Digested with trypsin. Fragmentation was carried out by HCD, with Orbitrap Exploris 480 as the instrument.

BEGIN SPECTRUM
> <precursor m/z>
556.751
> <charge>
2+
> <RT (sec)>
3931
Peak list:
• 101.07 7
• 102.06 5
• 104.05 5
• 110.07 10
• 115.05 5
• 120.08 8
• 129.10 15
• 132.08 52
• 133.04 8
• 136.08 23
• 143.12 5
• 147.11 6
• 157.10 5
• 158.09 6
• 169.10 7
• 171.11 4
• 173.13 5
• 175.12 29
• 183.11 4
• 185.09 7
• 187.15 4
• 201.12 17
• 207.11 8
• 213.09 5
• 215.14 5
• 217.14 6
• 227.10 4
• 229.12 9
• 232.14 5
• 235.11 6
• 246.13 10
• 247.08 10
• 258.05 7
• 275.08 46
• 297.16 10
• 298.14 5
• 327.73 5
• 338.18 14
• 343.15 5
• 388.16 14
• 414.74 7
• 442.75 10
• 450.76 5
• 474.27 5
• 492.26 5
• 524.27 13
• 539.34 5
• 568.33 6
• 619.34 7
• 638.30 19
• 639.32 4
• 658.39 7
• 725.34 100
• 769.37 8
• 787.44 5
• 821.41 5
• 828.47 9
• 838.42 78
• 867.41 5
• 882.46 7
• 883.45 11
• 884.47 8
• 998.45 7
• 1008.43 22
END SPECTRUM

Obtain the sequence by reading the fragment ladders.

With m/z 556.751 and charge 2+, the precursor has a neutral mass of 1111.487 Da.

Take water plus a proton (19.018) as the start and read the y series from the C-terminus:
y1 175.12: +156.10 = R
y2 338.18: +163.06 = Y
y3 524.27: +186.09 = W
y4 638.30: +114.03 = N
y5 725.34: +87.04 = S
y6 838.42: +113.08 = L/I
y7 998.45: +160.03 = C(+57.02)
Between the last y ion and the whole peptide (MH+): 114.04 = N

Start at 1.007 (a proton) and follow the b series from the N-terminus:
b2 275.08: +274.07 = a gap consistent with C(+57.02) + N
b3 388.16: +113.08 = L/I

The assignment is NC(cam)LSNWYR, and calculation gives its mass as 1111.487 Da. Telling L from I takes more than these masses.

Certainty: 0.99
Fragment annotation:
y1 175.12
y2 338.18
y3 524.27
y4 638.30
y5 725.34
y6 838.42
y7 998.45
b2 275.08
b3 388.16
y1-NH3 158.09
b2-NH3 258.05
a2 247.08
internal LS-CO 173.13
internal LS-H2O 183.11
internal LS 201.12
Imm-C(cam) 133.04
Imm-Y 136.08